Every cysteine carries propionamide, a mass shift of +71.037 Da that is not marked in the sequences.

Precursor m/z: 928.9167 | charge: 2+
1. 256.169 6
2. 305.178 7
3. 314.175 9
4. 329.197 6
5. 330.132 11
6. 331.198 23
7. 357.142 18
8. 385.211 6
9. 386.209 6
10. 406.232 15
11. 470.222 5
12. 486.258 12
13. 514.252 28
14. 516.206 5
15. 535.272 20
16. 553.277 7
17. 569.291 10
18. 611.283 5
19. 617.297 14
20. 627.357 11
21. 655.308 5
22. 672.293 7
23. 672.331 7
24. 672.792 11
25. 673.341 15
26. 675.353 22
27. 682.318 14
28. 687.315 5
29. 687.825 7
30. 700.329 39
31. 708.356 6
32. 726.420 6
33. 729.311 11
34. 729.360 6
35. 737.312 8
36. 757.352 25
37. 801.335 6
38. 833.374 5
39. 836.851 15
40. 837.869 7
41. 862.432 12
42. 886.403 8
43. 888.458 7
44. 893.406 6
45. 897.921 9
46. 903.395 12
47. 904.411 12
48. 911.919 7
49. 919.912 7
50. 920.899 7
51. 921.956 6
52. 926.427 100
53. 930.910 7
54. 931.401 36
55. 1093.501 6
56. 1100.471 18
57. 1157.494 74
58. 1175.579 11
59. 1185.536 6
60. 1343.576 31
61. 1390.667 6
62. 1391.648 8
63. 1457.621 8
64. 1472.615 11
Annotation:
| m/z | ion |
|---|---|
| 256.169 | b3 |
| 305.178 | y3 |
| 330.132 | internal-AEE |
| 385.211 | b4 |
| 406.232 | y4 |
| 486.258 | a5 |
| 514.252 | b5 |
| 516.206 | internal-AEEW |
| 535.272 | y5 |
| 672.293 | y11²⁺ |
| 672.331 | a6 |
| 682.318 | y6 |
| 700.329 | b6 |
| 729.360 | a7 |
| 757.352 | b7 |
| 801.335 | y13²⁺ |
| 836.851 | y14²⁺ |
| 862.432 | y8-CH4SO |
| 893.406 | y15²⁺ |
| 919.912 | precursor-H2O²⁺ |
| 926.427 | y8 |
| 931.401 | b8 |
| 1093.501 | y10-CH4SO |
| 1100.471 | y9 |
| 1157.494 | y10 |
| 1343.576 | y11 |
| 1472.615 | y12 |
Match: ALAEEWGCPFM[+15.9949]ETSAK
Confidence: 0.99
Theoretical neutral mass: 1855.8121 Da; Precursor error: +3.6 ppm; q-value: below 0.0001; Protein match: Ras-related protein Rap-2a (RAP2A, P10114); Species: Homo sapiens; Observed mass: 1855.819 Da; Stretches of unproven order: P9-F10, S14-K16

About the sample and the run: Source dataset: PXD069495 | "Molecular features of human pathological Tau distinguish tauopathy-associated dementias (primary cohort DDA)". Sample source (organism): Homo sapiens. The sample: material: cerebral cortex; clinical group: chronic traumatic encephalopathy; extract: sarkosyl-insoluble fraction. The proteins were cleaved with trypsin. Spectra from timsTOF Pro.